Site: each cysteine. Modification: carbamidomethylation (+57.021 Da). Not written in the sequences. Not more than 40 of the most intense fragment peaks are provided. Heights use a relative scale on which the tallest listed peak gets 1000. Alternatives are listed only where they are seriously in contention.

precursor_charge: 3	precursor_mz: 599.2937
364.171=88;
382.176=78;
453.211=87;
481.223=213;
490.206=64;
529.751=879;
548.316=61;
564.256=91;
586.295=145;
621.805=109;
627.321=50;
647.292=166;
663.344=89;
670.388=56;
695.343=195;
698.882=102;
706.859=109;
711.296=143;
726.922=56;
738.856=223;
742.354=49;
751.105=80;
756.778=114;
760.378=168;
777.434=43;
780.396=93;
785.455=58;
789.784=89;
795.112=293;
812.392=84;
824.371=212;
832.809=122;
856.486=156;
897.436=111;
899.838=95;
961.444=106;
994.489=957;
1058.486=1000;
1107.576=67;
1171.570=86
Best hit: TAFSFALPHIM(ox)GW(diox)NR [85%]
PTMs: oxidation on M11 and dioxidation on W13
Calculated monoisotopic mass: 1794.8512 Da
Precursor mass error: +4.5 ppm
Precursor neutral mass: 1794.859 Da
Ions assigned: [(382.18, "int(FSF)"), (481.22, "y(7)++"), (490.21, "y(3)-NH3"), (529.75, "y(8)++"), (564.26, "y(4)"), (586.30, "y(9)++"), (621.81, "y(10)++"), (647.29, "y(5)-CH4SO"), (663.34, "y(11)-CH4SO++"), (695.34, "y(11)++"), (706.86, "y(12)-CH4SO++"), (711.30, "y(5)"), (738.86, "y(12)++"), (760.38, "y(6)-CH4SO"), (780.40, "y(13)-CH4SO++"), (812.39, "y(13)++"), (824.37, "y(6)"), (897.44, "y(7)-CH4SO"), (961.44, "y(7)"), (994.49, "y(8)-CH4SO"), (1058.49, "y(8)"), (1107.58, "y(9)-CH4SO"), (1171.57, "y(9)")]

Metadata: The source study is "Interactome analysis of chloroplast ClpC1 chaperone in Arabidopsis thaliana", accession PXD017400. The sample analysed here came from Arabidopsis thaliana. Proteolysis was carried out with trypsin. Measurements were performed with Q Exactive as the instrument.